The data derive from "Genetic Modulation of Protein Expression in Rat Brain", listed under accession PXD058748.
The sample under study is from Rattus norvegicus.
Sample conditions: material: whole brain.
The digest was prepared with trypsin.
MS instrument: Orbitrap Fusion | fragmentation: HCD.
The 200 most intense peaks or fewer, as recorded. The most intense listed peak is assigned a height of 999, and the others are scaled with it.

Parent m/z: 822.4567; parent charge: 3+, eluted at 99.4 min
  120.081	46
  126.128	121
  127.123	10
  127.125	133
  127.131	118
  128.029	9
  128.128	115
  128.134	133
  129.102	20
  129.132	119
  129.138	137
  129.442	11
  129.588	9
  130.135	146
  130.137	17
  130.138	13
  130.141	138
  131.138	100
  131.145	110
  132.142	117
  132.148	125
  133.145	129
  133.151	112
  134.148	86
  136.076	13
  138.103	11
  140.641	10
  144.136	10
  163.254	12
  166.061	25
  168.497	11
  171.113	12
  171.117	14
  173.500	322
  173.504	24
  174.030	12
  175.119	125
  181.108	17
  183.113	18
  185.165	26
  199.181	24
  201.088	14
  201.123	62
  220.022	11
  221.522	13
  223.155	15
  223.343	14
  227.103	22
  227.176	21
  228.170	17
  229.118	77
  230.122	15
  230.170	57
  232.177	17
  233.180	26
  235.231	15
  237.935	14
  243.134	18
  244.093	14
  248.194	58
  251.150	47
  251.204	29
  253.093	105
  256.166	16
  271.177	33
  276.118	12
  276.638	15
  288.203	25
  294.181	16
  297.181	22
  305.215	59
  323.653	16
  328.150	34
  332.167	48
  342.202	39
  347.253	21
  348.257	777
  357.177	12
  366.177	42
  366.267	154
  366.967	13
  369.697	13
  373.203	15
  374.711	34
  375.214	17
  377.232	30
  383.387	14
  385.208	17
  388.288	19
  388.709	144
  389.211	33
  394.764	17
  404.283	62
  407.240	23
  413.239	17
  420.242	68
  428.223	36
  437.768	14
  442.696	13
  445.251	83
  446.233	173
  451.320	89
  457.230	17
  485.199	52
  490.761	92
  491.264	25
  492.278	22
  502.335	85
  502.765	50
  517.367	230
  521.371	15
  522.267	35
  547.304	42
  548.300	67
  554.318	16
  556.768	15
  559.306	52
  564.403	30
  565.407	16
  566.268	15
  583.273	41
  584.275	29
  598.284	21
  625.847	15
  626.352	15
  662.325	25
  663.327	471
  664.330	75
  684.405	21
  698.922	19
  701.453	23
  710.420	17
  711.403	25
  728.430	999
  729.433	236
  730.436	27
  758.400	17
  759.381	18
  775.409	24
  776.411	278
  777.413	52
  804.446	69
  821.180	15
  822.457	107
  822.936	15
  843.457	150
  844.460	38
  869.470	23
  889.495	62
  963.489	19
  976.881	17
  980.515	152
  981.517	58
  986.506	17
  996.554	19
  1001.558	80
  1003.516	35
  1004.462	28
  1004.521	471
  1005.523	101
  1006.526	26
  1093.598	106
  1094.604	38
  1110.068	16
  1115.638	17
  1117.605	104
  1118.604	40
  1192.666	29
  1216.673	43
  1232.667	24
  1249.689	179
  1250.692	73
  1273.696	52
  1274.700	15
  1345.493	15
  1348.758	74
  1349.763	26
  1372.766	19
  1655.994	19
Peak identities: 126.128 = reporter ion | 127.123 = reporter ion | 127.125 = reporter ion | 127.131 = reporter ion | 128.128 = reporter ion | 128.134 = reporter ion | 129.132 = reporter ion | 129.138 = reporter ion | 130.135 = reporter ion | 130.137 = reporter ion | 130.138 = reporter ion | 130.141 = reporter ion | 131.138 = reporter ion | 131.145 = reporter ion | 132.142 = reporter ion | 132.148 = reporter ion | 133.145 = reporter ion | 133.151 = reporter ion | 134.148 = reporter ion | 175.119 = y1 | 199.181 = int IL-CO | 201.123 = int DI-CO | 223.155 = int LH-CO | 227.103 = int PE | 227.176 = int IL | 229.118 = int DI | 230.122 = int DI 13C | 244.093 = int QD | 251.150 = int LH | 253.093 = int HD | 256.166 = int VGV | 271.177 = y2-NH3 | 288.203 = y2 | 305.215 = cleaved tag | 328.150 = int PET | 342.202 = int DIL | 357.177 = int QDI | 366.177 = int LHD | 385.208 = int DLVG | 407.240 = int GVLH | 420.242 = b1 | 457.230 = int DILD | 490.761 = y8++ | 491.264 = y8++ 13C | 502.335 = y4 | 547.304 = y9++ | 548.300 = b2 | 554.318 = int PETLL | 663.327 = b3 | 664.330 = b3 13C | 710.420 = y6-H2O | 711.403 = y6-NH3 | 728.430 = y6 | 729.433 = y6 13C | 730.436 = y6 13C2 | 758.400 = b4-H2O | 759.381 = b4-NH3 | 776.411 = b4 | 777.413 = b4 13C | 822.457 = precursor+++ | 843.457 = y7 | 844.460 = y7 13C | 869.470 = b13++ | 889.495 = b5 | 963.489 = y8-NH3 | 980.515 = y8 | 981.517 = y8 13C | 986.506 = b6-H2O | 1004.521 = b6 | 1005.523 = b6 13C | 1006.526 = b6 13C2 | 1093.598 = y9 | 1094.604 = y9 13C | 1117.605 = b7 | 1118.604 = b7 13C | 1192.666 = y10 | 1216.673 = b8 | 1232.667 = y11-NH3 | 1249.689 = y11 | 1250.692 = y11 13C | 1273.696 = b9 | 1274.700 = b9 13C | 1348.758 = y12 | 1349.763 = y12 13C | 1372.766 = b10
ID: [TMTpro]-DQDILDLVGVLHDPETLLR
Assignment confidence: 99%
Modified residues: a TMTpro tag on the N-terminus
Molecular formula: C103[13C]7H182N26[15N]2O35
Mass error: -0.6 ppm
Bonds covered: 16 of 18
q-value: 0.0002
Protein: Porphobilinogen deaminase (Hmbs, P19356)
Position in protein: 228-246
Observed mass: 2464.348 Da